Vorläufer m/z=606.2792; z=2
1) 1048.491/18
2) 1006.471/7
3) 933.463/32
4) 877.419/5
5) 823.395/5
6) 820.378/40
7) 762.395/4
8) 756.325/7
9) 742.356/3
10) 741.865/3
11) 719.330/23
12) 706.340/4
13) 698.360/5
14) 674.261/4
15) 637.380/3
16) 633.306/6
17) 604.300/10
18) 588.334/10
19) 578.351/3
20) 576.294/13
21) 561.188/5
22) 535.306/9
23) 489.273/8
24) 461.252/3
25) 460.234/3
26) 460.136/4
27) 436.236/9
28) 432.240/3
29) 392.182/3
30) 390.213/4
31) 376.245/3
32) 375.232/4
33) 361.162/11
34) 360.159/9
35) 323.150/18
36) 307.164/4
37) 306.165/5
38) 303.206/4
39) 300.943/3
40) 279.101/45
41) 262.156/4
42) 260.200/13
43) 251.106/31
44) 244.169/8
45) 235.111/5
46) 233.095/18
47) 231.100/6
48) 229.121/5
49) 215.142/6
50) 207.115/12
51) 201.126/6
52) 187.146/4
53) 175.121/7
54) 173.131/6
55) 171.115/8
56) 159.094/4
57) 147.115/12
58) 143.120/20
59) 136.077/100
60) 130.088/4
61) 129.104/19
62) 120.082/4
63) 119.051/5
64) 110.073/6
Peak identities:
129.104  y1-H2O
130.088  y1-NH3
136.077  immonium Y
147.115  y1
187.146  LT-CO internal
201.126  DL-CO internal
215.142  LT internal
229.121  DL internal
251.106  a2
260.200  y2
279.101  b2
375.232  y3
392.182  b3
460.136  DDND internal
489.273  y4
604.300  y5
719.330  y6
820.378  y7
933.463  y8
1048.491  y9
Top hit: YDLTDDNDLK, probability 90%
Molecular formula: C51H78N12O22
Calculated monoisotopic mass: 1210.5354 Da
Precursor error: +7.0 ppm
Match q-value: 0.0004
Precursor neutral mass: 1210.544 Da
Order not shown by the fragments: none

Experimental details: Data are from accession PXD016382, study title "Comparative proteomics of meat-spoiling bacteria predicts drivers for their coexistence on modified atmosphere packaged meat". Digestion was done with trypsin. The peptide ions were fragmented by HCD; the mass spectrometer was Q Exactive HF-X.